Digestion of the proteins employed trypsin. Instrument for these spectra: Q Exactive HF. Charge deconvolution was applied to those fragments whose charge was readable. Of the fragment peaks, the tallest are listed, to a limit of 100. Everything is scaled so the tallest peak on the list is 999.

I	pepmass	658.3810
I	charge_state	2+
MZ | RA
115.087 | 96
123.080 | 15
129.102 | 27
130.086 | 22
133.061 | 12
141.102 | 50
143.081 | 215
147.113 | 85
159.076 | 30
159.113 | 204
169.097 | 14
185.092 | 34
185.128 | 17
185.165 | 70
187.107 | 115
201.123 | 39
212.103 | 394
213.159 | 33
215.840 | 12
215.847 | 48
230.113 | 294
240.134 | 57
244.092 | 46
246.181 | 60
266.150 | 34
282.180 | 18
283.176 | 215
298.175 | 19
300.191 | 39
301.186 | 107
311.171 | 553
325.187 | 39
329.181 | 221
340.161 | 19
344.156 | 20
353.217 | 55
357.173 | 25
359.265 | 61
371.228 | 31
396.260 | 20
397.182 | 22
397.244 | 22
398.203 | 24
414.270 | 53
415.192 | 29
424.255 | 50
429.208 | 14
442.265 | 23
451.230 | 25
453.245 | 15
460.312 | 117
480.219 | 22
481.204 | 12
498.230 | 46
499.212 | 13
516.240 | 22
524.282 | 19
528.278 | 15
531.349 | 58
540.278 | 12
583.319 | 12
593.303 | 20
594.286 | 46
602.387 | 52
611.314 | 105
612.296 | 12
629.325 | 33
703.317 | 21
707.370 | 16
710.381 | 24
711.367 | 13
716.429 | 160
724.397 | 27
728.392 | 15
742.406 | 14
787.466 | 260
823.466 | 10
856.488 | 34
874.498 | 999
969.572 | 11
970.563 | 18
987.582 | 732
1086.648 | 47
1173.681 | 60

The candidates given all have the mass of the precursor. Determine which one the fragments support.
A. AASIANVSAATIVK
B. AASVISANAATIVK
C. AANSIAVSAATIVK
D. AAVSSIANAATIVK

AASVISANAATIVK, labeled B.

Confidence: firm, 99%
Peak identities: 147.113 -> y1, 246.181 -> y2, 359.265 -> y3, 460.312 -> y4, 531.349 -> y5, 602.387 -> y6, 716.429 -> y7, 787.466 -> y8, 874.498 -> y9, 987.582 -> y10, 1086.648 -> y11, 1173.681 -> y12, 143.081 -> b2, 230.113 -> b3, 329.181 -> b4, 442.265 -> b5, 129.102 -> y1-H2O, 130.086 -> y1-NH3, 856.488 -> y9-H2O, 969.572 -> y10-H2O, 970.563 -> y10-NH3, 212.103 -> b3-H2O, 311.171 -> b4-H2O, 424.255 -> b5-H2O, 115.087 -> a2, 301.186 -> a4, 414.270 -> a5, 159.076 -> internal AS, 159.113 -> internal SV-CO, 169.097 -> internal SV-H2O, 185.165 -> internal VI-CO, 187.107 -> internal SV, 201.123 -> internal IS, 213.159 -> internal VI, 282.180 -> internal SVI-H2O, 300.191 -> internal SVI, 344.156 -> internal SANA, 371.228 -> internal ASVI